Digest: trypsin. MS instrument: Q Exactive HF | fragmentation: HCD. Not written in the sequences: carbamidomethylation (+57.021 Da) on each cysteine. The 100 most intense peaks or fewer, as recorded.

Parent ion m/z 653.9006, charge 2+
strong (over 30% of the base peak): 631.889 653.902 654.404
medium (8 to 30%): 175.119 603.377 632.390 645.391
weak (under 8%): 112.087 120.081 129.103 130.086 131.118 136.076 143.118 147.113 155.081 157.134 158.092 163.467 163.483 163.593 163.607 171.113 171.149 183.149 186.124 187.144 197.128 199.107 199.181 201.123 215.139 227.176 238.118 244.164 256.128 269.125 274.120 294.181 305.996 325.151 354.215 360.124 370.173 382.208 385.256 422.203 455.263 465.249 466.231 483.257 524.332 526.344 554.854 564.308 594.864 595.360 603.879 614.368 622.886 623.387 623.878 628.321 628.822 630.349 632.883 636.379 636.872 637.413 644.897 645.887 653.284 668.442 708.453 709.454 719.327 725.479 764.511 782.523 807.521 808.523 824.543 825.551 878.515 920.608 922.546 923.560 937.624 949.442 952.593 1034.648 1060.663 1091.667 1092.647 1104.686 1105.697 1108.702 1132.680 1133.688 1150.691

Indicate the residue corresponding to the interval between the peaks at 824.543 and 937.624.
The match is leucine or isoleucine (L/I): gap 113.081, residue mass 113.084.

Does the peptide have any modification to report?
None to report.

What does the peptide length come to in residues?
It has 12 residues.

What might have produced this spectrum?
TPGNIVAIRPLR (confidence 99%)

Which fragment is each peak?
112.09 -> immonium R-NH3, 155.08 -> PG internal, 158.09 -> y1-NH3+, 171.11 -> a2+, 175.12 -> y1+, 199.11 -> b2+, 238.12 -> b3-H2O+, 256.13 -> b3+, 269.13 -> PGN internal, 370.17 -> b4+, 382.21 -> PGNI internal, 385.26 -> y3+, 455.26 -> a5+, 465.25 -> b5-H2O+, 466.23 -> b5-NH3+, 483.26 -> b5+, 524.33 -> y4-NH3+, 526.34 -> y9++, 554.85 -> y10++, 564.31 -> b6-H2O+, 594.86 -> y11-NH3++, 595.36 -> y11-NH3++ isotope, 603.38 -> y11++, 603.88 -> y11++ isotope, 637.41 -> y5-NH3+, 644.90 -> precursor-H2O++, 645.39 -> precursor-NH3++, 645.89 -> precursor-NH3++ isotope, 653.90 -> precursor++, 654.40 -> precursor++ isotope, 708.45 -> y6-NH3+, 709.45 -> y6-NH3+ isotope, 725.48 -> y6+, 807.52 -> y7-NH3+, 808.52 -> y7-NH3+ isotope, 824.54 -> y7+, 825.55 -> y7+ isotope, 920.61 -> y8-NH3+, 922.55 -> b9+, 937.62 -> y8+, 1034.65 -> y9-NH3+, 1091.67 -> y10-NH3+, 1104.69 -> a11+, 1105.70 -> a11+ isotope, 1108.70 -> y10+, 1132.68 -> b11+, 1133.69 -> b11+ isotope